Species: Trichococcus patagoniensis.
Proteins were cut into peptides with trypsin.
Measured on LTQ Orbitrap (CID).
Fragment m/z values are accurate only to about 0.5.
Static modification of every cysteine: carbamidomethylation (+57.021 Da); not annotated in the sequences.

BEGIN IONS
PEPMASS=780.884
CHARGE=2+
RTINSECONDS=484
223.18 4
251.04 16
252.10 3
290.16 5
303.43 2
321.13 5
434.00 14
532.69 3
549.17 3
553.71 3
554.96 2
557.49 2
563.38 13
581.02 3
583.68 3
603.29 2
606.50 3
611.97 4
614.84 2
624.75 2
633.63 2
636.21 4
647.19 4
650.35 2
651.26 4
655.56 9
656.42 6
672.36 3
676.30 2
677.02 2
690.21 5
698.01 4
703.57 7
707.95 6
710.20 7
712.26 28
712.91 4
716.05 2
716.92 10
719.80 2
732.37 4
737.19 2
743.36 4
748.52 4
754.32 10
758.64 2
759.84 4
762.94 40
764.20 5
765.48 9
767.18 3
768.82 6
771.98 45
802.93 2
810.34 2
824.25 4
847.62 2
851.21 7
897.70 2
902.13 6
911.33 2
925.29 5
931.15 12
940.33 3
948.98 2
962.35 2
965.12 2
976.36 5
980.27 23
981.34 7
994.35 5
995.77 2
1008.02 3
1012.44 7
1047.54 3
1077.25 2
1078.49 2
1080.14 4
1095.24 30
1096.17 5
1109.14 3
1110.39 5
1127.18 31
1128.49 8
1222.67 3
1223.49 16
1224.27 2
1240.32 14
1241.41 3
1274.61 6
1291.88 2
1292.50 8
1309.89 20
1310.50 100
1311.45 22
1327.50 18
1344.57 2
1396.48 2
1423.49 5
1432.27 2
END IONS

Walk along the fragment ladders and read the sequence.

Precursor: m/z 780.884; charge: 2+; neutral mass: 1559.753 Da.

y series, read from the C-terminus, beginning at water plus a proton (19.018):
y 321.13: +302.11 = a gap that this step does not resolve
y 434.00: +112.87 = L/I
y 549.17: +115.17 = D
y 636.21: +87.04 = S
y 737.19: +100.98 = T
y 851.21: +114.02 = N
y 980.27: +129.06 = E
y 1095.24: +114.97 = D
y 1223.49: +128.25 = K/Q
y 1310.50: +87.01 = S
y 1423.49: +112.99 = L/I
MH+ - last y ion: 137.27 = H

b ions read from the N-terminal end; the starting point is a proton (1.007):
b2 251.04: +250.03 = tentatively H + L/I, or S + Y, order unknown
b 581.02: +329.98 = a gap that this step does not resolve
b 710.20: +129.18 = E
b 824.25: +114.05 = N
b 925.29: +101.04 = T
b 1012.44: +87.15 = S
b 1127.18: +114.74 = D
b 1240.32: +113.14 = L/I
b 1327.50: +87.18 = S
Subtract the last b ion from the whole peptide (MH+, less water): 215.25 = tentatively K/Q + S, or N + T, order unknown

So far the sequence reads HLS(K/Q)DENTSDLS<215.25>, with masses in place of the unread parts. L is written for L/I.

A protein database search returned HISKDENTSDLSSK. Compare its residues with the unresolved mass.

Gap 215.25 -> SK (215.127)
The peptide's calculated mass is 1559.743 Da.

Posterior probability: 99%
Ion assignments:
251.04  b2
321.13  y3
434.00  y4
549.17  y5
581.02  b5
636.21  y6
710.20  b6
712.26  y13²⁺
737.19  y7
771.98  precursor-H2O²⁺
824.25  b7
851.21  y8
925.29  b8
962.35  y9-H2O
980.27  y9
981.34  y9 13C
994.35  b9-H2O
1012.44  b9
1077.25  y10-H2O
1095.24  y10
1096.17  y10 13C
1110.39  b10-NH3
1127.18  b10
1223.49  y11
1240.32  b11
1241.41  b11 13C
1292.50  y12-H2O
1310.50  y12
1311.45  y12 13C
1327.50  b12
1396.48  b13-H2O
1423.49  y13